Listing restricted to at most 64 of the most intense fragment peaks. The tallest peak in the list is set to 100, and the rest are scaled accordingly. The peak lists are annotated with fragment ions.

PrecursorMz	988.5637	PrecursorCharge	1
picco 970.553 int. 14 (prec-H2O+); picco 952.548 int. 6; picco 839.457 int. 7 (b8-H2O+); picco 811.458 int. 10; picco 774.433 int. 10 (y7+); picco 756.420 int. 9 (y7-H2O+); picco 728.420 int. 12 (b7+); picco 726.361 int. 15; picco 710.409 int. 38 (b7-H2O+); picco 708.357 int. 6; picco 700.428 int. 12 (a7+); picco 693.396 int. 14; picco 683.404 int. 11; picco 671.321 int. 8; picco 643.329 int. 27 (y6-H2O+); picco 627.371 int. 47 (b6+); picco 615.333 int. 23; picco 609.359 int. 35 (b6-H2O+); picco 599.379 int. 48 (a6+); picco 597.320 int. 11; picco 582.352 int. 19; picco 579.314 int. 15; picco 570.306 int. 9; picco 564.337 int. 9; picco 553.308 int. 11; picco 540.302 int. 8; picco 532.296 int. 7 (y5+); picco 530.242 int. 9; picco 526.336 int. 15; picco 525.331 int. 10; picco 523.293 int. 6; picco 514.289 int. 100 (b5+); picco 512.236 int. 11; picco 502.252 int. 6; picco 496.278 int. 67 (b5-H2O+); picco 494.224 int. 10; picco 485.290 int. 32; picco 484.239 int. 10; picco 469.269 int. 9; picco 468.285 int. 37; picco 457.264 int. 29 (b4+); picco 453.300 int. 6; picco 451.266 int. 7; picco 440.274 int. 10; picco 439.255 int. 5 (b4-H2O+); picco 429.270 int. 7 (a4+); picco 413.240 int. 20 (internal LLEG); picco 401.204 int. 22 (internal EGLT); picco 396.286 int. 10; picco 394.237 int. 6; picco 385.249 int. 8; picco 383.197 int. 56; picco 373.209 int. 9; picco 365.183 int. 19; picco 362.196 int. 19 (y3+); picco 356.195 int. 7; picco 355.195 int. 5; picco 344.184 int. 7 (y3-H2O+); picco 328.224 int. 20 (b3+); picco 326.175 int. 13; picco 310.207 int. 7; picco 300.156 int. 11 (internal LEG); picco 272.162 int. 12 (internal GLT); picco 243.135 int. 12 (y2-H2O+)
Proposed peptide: TLLEGLTEL, 0.99
Formula: C44H77N9O16
Matched intensity: 55%
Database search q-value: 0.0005
Organism: Homo sapiens
Observed mass: 987.556 Da
Order not fixed by the main ion series: T1-L2, E8-L9

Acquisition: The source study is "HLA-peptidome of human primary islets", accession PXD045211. The origin of the sample is Homo sapiens. The peptides were measured without protease digestion. Instrument used: timsTOF SCP.